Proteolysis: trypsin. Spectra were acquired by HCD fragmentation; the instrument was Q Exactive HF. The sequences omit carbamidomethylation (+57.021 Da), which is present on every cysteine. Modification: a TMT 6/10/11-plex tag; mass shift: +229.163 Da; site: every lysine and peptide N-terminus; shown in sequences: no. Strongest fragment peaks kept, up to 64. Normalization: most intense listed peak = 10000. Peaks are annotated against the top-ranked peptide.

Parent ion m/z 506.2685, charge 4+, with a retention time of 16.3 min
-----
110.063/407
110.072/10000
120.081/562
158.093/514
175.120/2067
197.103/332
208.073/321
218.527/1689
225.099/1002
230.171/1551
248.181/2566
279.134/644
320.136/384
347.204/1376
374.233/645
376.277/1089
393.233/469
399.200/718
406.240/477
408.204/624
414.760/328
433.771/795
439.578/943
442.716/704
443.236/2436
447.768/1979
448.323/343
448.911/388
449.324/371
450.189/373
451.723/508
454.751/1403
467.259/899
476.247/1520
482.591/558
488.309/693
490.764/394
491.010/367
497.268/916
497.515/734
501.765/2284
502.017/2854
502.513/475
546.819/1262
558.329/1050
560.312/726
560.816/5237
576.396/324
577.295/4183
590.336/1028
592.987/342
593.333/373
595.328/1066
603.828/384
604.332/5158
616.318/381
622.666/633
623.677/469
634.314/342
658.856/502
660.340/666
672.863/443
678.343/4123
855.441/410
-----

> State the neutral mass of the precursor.
From (m/z − 1.00728) × 4 we get 2021.045 Da.

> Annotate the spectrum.
  110.072 imm. H
  120.081 imm. F
  158.093 y1-NH3
  175.120 y1
  197.103 int. SH-CO
  225.099 int. SH
  230.171 whole tag
  347.204 y3
  374.233 b2(2+)
  399.200 y7-H2O(2+)
  408.204 y7(2+)
  442.716 y8-H2O(2+)
  447.768 b3(2+)
  448.911 b7(3+)
  451.723 y8(2+)
  476.247 y4
  482.591 b8(3+)
  501.765 parent-H2O(4+)
  502.017 parent-NH3(4+)
  560.816 b5(2+)
  577.295 y5
  595.328 b6-H2O(2+)
  604.332 b6(2+)
  672.863 b7(2+)
  678.343 y6

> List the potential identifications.
KCFPESHTTEATR
Confidence: 99%
Lower-ranked matches: none found